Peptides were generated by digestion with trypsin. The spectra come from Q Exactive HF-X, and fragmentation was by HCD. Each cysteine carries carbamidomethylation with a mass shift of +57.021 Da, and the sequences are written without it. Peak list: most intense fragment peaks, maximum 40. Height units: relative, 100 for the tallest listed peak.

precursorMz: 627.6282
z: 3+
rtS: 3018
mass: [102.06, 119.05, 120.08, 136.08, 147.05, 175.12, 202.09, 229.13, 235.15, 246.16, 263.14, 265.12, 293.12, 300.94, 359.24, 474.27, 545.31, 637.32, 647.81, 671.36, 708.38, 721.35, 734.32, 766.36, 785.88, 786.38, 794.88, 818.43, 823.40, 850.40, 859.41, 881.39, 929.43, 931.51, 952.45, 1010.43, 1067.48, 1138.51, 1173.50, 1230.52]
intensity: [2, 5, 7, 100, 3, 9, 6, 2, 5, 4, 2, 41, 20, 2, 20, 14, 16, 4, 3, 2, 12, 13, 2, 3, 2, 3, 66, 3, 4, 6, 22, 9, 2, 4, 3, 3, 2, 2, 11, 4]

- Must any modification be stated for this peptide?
  No, there is none to report.

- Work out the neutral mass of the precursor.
  M = (m/z − 1.00728) × 3 = 1879.863 Da.

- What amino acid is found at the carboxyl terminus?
  R = arginine.

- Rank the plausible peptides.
  YEFFRADEDYADIAR, 0.99

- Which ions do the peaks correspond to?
  102.06  immonium E
120.08  immonium F
136.08  immonium Y
175.12  y1
229.13  y2-NH3
246.16  y2
265.12  a2
293.12  b2
359.24  y3
474.27  y4
545.31  y5
647.81  y11²⁺
708.38  y6
721.35  y12²⁺
785.88  y13-H2O²⁺
786.38  y13-H2O²⁺ 13C
794.88  y13²⁺
823.40  y7
850.40  y14-H2O²⁺
859.41  y14²⁺
929.43  b7
952.45  y8
1067.48  y9
1138.51  y10
1173.50  b9